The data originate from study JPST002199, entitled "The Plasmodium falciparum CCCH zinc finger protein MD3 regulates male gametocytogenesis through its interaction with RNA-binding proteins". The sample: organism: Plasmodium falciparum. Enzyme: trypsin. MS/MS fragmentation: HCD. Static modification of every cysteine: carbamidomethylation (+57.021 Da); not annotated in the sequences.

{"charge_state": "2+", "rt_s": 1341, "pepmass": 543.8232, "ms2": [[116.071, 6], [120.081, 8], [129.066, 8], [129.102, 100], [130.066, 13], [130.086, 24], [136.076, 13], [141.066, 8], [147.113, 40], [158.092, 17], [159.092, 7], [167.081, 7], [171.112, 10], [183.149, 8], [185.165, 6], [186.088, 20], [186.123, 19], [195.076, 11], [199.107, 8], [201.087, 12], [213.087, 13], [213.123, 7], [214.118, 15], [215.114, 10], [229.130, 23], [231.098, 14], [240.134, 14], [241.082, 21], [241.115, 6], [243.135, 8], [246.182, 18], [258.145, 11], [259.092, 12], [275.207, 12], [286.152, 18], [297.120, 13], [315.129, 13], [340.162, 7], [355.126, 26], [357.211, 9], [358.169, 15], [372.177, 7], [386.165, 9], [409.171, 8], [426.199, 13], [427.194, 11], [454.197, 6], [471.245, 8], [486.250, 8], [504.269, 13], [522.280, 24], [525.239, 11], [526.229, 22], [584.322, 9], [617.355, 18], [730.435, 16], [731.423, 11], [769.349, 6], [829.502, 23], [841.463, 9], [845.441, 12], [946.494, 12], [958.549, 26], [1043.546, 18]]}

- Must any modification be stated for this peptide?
  No modification to report.

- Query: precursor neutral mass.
  The calculation (m/z − 1.00728) × 2 returns 1085.632 Da.

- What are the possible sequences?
  KEVIIEEVK
How sure: near certain, 99%

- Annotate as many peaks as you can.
  y1-H2O 129.10
y1-NH3 130.09
y1 147.11
b2-H2O 240.13
b2-NH3 241.12
y2 246.18
b2 258.15
b3 357.21
int(IEE) 372.18
int(IEEV) 471.25
y4-H2O 486.25
y4 504.27
y5 617.36
y6 730.44
y7 829.50
b7 841.46
y8 958.55

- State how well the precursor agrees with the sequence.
  We calculate m/z 543.8239, so the error is -1.3 ppm.

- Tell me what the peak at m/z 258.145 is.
  The peak at m/z 258.145 is b2: the first 2 residues (KE), charge 1+.

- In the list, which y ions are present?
  y1, y2, y4, y5, y6, y7 and y8.